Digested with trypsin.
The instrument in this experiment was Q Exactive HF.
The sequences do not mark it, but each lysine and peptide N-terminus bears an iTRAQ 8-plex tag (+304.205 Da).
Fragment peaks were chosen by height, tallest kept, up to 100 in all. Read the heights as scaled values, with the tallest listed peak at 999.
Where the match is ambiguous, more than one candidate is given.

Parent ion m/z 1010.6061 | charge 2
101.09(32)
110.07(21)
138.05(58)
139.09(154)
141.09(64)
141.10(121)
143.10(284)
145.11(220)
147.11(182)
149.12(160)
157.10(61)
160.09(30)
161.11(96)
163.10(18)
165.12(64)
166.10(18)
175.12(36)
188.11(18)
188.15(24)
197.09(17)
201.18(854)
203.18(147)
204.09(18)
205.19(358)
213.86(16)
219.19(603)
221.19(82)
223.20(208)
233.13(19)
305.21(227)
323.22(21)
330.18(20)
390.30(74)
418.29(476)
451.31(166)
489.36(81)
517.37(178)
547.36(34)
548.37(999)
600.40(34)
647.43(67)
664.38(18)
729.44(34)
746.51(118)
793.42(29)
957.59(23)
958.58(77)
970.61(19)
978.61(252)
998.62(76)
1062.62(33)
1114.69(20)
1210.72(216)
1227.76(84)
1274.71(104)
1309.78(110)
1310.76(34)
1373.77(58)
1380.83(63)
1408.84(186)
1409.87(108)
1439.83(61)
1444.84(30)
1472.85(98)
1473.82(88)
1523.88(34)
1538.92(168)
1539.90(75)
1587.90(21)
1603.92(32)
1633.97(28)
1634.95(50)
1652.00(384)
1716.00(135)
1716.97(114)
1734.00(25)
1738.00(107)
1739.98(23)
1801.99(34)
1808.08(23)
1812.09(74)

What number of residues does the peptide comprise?
12 residues in total.

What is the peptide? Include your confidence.
IVM[Oxidation]ELRPDVVPK (0.99)

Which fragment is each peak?
tag ion: 305.21
a1: 390.30
b1: 418.29
y1: 451.31
a2: 489.36
b2: 517.37
y2: 548.37
b3-CH4SO: 600.40
y3: 647.43
b4-CH4SO: 729.44
y4: 746.51
y6: 958.58
b6-CH4SO: 998.62
b6: 1062.62
y7: 1114.69
y8-NH3: 1210.72
y8: 1227.76
b8: 1274.71
b9: 1373.77
b10-CH4SO: 1408.84
a10: 1444.84
b10: 1472.85
y11-CH4SO: 1538.92

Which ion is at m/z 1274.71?
m/z: 1274.71 | Ion: b8 | Description: the first 8 residues (IVMELRPD), charge 1+

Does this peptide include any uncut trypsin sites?
No.